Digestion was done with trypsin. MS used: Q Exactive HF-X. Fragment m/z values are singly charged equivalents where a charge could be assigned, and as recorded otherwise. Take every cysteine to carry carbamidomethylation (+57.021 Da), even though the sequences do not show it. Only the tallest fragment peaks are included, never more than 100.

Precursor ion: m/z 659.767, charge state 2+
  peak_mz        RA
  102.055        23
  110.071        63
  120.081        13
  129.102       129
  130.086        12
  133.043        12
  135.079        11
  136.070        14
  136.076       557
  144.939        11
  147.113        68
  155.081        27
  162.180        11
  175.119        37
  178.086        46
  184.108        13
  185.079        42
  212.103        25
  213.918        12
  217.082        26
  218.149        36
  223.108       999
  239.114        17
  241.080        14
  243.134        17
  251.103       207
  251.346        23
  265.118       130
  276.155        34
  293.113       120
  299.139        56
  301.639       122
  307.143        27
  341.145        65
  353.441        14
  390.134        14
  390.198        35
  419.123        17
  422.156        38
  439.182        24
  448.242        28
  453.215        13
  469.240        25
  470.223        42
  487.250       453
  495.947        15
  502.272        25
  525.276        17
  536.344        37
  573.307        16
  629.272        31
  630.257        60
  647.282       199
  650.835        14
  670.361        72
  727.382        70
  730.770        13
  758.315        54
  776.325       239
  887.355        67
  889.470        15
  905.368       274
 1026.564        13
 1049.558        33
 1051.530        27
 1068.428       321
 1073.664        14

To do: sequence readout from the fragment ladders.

The 2+ precursor at m/z 659.767 corresponds to a neutral mass of 1317.519 Da.

y series, read from the C-terminus, beginning at water plus a proton (19.018):
y1 147.113: +128.095 = K
y2 276.155: +129.042 = E
y3 390.198: +114.043 = N
y4 487.250: +97.052 = P
y5 647.282: +160.032 = C(+57.02)
y6 776.325: +129.043 = E
y7 905.368: +129.043 = E
y8 1068.428: +163.060 = Y
End of the y ladder to MH+: 250.10 = a gap, perhaps S + Y

These steps get as far as [250.10]YEECPNEK, leaving the gaps open.

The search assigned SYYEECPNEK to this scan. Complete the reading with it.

- SY: calculated 250.095, observed 250.10
Calculated mass 1317.518 Da; observed 1317.519 Da.

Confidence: 99%
Peak labels:
mz,ion
147.113,y1 +K
276.155,y2 +E
390.198,y3 +N
487.250,y4 +P
647.282,y5 +C
776.325,y6 +E
905.368,y7 +E
1068.428,y8 +Y
251.103,b2 +SY
129.102,y1-H2O
130.086,y1-NH3
469.240,y4-H2O
470.223,y4-NH3
629.272,y5-H2O
630.257,y5-NH3
758.315,y6-H2O
887.355,y7-H2O
223.108,a2
184.108,PN-CO internal
212.103,PN internal
265.118,YE-CO internal
293.113,YE internal
341.145,PNE internal
419.123,EEC internal
422.156,YEE internal
102.055,imm E
133.043,imm C(cam)
136.076,imm Y